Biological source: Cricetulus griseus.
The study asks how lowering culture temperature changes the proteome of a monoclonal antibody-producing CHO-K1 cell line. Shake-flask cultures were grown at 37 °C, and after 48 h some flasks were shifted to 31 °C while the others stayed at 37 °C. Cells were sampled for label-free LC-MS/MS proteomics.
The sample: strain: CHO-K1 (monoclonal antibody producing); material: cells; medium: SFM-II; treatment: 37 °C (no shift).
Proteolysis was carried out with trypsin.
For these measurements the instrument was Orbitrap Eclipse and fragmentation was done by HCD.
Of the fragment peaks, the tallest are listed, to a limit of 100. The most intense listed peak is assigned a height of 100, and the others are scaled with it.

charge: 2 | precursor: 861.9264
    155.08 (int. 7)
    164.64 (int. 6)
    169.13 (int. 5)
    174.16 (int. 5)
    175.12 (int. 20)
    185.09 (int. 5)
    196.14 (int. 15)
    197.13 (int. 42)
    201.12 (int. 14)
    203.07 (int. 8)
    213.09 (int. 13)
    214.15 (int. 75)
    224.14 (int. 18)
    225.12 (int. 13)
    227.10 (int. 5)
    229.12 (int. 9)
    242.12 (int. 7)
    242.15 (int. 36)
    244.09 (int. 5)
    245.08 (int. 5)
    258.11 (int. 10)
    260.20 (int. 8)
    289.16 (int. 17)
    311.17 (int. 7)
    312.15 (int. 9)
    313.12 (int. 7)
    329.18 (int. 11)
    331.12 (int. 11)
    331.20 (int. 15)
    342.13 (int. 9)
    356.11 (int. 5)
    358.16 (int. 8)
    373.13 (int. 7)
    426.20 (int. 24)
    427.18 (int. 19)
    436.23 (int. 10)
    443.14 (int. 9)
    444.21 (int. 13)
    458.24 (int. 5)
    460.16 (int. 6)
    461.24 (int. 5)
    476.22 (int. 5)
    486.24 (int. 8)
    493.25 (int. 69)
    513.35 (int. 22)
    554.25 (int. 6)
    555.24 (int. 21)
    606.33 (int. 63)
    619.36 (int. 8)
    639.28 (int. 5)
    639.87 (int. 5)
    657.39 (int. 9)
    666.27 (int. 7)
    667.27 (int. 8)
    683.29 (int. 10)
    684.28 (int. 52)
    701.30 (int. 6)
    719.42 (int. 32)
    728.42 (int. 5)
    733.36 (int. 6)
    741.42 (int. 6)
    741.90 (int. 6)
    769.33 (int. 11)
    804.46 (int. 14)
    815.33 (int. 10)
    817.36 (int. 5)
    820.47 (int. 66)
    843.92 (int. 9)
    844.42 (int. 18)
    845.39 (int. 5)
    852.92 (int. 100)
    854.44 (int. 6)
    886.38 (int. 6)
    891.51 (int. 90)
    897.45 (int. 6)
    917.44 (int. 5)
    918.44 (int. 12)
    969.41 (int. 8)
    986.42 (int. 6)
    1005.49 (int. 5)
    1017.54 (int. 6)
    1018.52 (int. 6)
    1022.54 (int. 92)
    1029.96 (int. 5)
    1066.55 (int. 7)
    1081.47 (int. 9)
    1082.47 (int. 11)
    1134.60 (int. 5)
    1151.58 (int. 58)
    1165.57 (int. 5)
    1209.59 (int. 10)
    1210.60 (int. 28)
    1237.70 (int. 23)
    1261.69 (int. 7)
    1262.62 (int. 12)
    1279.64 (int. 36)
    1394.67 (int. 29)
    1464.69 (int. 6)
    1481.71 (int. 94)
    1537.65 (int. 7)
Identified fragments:
- 175.12: y1
- 289.16: y2
- 436.23: y3
- 493.25: y4
- 606.33: y5
- 719.42: y6
- 820.47: y7
- 891.51: y8
- 1022.54: y9
- 1151.58: y10
- 1279.64: y11
- 1394.67: y12
- 1481.71: y13
- 242.15: b2
- 329.18: b3
- 444.21: b4
- 701.30: b6
- 476.22: y4-NH3
- 1262.62: y11-NH3
- 1464.69: y13-NH3
- 224.14: b2-H2O
- 225.12: b2-NH3
- 311.17: b3-H2O
- 312.15: b3-NH3
- 426.20: b4-H2O
- 427.18: b4-NH3
- 554.25: b5-H2O
- 555.24: b5-NH3
- 683.29: b6-H2O
- 684.28: b6-NH3
- 815.33: b7-NH3
- 986.42: b9-H2O
- 214.15: a2
- 852.92: p-H2O++
- 201.12: int(LS)
- 203.07: int(SD)
- 244.09: int(DQ)
- 258.11: int(QE)
- 313.12: int(SDQ-H2O)
- 331.12: int(SDQ)
- 373.13: int(DQE)
- 460.16: int(SDQE)
Candidate: QLSDQEMATILGFNR
Estimated confidence: very strong, 99%
Formula: C73H119N21O25S; Calculated monoisotopic mass: 1721.8407 Da; Explained intensity: 70%; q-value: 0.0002